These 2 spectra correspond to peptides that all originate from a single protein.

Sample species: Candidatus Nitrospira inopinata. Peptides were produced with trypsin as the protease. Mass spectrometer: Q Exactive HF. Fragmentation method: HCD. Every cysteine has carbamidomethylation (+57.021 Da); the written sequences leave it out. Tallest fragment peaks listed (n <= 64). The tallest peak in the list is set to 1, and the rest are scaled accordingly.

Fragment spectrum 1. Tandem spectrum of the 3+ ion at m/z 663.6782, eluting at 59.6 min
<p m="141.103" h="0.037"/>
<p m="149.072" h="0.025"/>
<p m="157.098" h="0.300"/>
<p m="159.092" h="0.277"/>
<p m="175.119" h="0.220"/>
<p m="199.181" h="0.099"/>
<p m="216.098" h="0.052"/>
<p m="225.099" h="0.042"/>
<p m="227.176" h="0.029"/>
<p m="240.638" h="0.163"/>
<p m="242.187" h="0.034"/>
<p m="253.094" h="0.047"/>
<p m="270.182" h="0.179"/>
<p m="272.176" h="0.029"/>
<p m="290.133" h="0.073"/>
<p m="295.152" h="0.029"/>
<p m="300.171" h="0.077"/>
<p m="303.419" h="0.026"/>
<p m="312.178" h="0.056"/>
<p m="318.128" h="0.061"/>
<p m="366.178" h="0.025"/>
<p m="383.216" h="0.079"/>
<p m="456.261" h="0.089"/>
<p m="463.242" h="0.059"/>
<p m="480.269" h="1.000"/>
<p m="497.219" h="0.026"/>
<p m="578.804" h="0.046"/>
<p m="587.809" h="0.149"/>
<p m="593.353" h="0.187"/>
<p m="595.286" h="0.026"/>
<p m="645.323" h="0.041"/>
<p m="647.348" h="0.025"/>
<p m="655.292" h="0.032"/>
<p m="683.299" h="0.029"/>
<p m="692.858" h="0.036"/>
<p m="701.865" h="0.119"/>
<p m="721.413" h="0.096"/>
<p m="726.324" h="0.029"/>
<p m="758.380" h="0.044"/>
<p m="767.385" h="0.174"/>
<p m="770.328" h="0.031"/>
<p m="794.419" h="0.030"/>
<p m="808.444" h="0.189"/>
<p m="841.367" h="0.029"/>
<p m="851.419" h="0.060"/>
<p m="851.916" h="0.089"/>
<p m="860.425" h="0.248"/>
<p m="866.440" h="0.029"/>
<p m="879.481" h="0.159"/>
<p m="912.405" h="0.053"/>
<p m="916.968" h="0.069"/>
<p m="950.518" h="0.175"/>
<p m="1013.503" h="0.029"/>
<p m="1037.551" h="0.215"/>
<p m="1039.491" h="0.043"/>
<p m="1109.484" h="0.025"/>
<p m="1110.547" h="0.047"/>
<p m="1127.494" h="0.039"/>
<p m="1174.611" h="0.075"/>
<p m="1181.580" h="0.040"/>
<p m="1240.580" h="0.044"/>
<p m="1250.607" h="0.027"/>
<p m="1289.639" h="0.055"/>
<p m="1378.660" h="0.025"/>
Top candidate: [Carbamyl]-LIWMLDHSAASQLPAHR
Probability: 90%
Other candidates: none close
Fragment ions:
y4+	480.27
b1+	157.10
W immonium	159.09
y15++	860.43
y1+	175.12
y10+	1037.55
y7+	808.44
y5+	593.35
b2+	270.18
y9+	950.52
y14++	767.39
y4++	240.64
y8+	879.48
y11++	587.81
y13++	701.87
y6+	721.41
y15-NH3++	851.92
b3+	456.26
y3+	383.22
int. IW	300.17
y11+	1174.61
int. WM-CO	290.13
y16++	916.97
int. WM	318.13
y15-H2O++	851.42
y4-NH3+	463.24
y2+	312.18
y12+	1289.64
int. SQ	216.10
int. DH	253.09
b9+	1110.55
y11-H2O++	578.80
y14-H2O++	758.38
int. HS	225.10
y12++	645.32
b10+	1181.58
y13-H2O++	692.86
a2+	242.19
int. IW-CO	272.18
y2-NH3+	295.15
b11-H2O+	1250.61
int. MLDH	497.22
int. LDH	366.18
b12-H2O+	1378.66

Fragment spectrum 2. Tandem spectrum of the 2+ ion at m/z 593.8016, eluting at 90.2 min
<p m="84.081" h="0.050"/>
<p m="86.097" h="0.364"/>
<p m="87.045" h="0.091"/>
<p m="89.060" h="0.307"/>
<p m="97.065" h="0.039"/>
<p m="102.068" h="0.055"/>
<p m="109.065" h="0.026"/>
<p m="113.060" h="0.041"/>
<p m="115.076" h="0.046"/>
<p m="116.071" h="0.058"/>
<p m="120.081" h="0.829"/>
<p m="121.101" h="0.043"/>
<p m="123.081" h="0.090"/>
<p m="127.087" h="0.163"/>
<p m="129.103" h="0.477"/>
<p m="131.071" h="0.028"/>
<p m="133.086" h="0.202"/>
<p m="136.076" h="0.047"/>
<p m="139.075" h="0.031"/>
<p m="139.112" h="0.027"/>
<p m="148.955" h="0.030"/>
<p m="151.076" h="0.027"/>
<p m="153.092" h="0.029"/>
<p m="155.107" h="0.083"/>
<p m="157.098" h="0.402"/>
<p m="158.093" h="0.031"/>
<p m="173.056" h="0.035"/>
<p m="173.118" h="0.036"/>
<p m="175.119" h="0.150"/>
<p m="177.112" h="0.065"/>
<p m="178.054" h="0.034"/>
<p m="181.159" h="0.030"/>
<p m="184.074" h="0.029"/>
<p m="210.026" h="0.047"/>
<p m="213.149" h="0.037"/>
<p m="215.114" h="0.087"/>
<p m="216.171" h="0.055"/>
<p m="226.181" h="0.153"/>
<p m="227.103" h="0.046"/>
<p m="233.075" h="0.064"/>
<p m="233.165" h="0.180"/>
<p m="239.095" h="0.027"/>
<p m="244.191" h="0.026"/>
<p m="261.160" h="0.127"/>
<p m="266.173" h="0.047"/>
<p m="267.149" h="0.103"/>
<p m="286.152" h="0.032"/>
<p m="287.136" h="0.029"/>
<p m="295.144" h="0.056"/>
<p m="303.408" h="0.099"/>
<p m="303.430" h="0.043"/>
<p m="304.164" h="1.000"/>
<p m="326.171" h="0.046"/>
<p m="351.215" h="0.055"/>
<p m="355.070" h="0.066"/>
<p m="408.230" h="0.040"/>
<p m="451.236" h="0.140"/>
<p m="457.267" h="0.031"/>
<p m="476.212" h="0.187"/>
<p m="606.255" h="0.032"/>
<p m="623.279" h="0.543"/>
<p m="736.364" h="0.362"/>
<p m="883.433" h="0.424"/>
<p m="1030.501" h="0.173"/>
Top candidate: [Carbamyl]-LFFLFGDER
Probability: 90%
Other candidates: none close
Fragment ions:
b2+	304.16
F immonium	120.08
y5+	623.28
a1+	129.10
b7+	883.43
b1+	157.10
L/I immonium	86.10
y6+	736.36
y4+	476.21
int. FL-CO	233.17
y8+	1030.50
y1+	175.12
b3+	451.24
int. FL	261.16
int. FF-CO	267.15
int. FF	295.14
int. FFL	408.23
int. GD	173.06
y5-NH3+	606.26
b2-H2O+	286.15
y1-NH3+	158.09
y2-NH3+	287.14

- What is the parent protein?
  6-phosphogluconolactonase (pgl, A0A0S4KRE6).

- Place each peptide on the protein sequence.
  LFFLFGDER (69-77), LIWMLDHSAASQLPAHR (236-252).

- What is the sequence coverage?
  Covered residues: 26/260 (10%).